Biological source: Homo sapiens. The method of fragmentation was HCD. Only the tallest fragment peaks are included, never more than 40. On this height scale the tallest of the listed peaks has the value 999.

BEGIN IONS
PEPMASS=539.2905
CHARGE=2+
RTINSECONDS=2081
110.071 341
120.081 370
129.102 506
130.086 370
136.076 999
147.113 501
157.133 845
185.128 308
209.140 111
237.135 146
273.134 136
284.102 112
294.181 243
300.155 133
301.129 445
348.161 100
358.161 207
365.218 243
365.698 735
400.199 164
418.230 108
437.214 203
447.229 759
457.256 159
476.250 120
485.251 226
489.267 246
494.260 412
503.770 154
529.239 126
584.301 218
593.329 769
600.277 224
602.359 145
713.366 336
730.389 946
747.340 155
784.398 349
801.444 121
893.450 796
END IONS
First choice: ALYHVEAFK, near certain
Modified residues: none
Elemental formula: C52H76N12O13
Monoisotopic mass: 1076.5655 Da
Neutral mass: 1076.566 Da
Stretches of unproven order: none
Peaks accounted for:
- imm Y, 136.08
- y6, 730.39
- a2, 157.13
- y7, 893.45
- y5, 593.33
- y7++, 447.23
- y6++, 365.70
- y1-H2O, 129.10
- y1, 147.11
- int. YH, 301.13
- y4, 494.26
- imm F, 120.08
- y1-NH3, 130.09
- b7, 784.40
- imm H, 110.07
- b6, 713.37
- b2, 185.13
- y3, 365.22
- y2, 294.18
- b4, 485.25
- int. HVEA, 437.21
- int. YHV, 400.20
- a4, 457.26
- y8++, 503.77
- int. HV, 237.14
- int. YH-CO, 273.13
- int. VEA, 300.16
- int. YHVE, 529.24
- y4-H2O, 476.25
- int. HV-CO, 209.14